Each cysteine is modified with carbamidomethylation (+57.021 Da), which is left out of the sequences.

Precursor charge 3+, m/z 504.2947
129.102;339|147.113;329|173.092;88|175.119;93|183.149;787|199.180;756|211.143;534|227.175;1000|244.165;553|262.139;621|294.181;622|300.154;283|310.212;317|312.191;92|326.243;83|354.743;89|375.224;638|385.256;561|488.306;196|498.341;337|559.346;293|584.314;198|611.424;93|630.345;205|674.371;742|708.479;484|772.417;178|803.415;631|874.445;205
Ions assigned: 147.113 = y1 +K, 262.139 = y2 +D, 375.224 = y3 +L, 488.306 = y4 +L, 559.346 = y5 +A, 674.371 = y6 +D, 803.415 = y7 +E, 874.445 = y8 +A, 227.175 = b2 +IL, 326.243 = b3 +V, 129.102 = y1-H2O, 584.314 = y11-H2O++, 199.180 = a2, 173.092 = int. TA, 183.149 = int. PL-CO, 211.143 = int. PL, 294.181 = int. PLT-H2O, 300.154 = int. DAL, 310.212 = int. LVP, 312.191 = int. PLT
Top candidate: ILVPLTAEDALLDK (99%)
Chemical formula: C69H119N15O22; Calculated monoisotopic mass: 1509.8654 Da; Precursor error: -2.1 ppm; Matched intensity: 77%; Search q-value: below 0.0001; Protein's organism: Pseudomonas putida

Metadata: Taxon: Pseudomonas putida KT2440. Experimental condition: strain: PaW85 (KT2440 isogenic); material: whole cells; genotype: rluA deletion; medium: M9 glucose + casamino acids; time: mid-log phase. Digestion enzyme: trypsin. Acquisition was done on LTQ Orbitrap XL.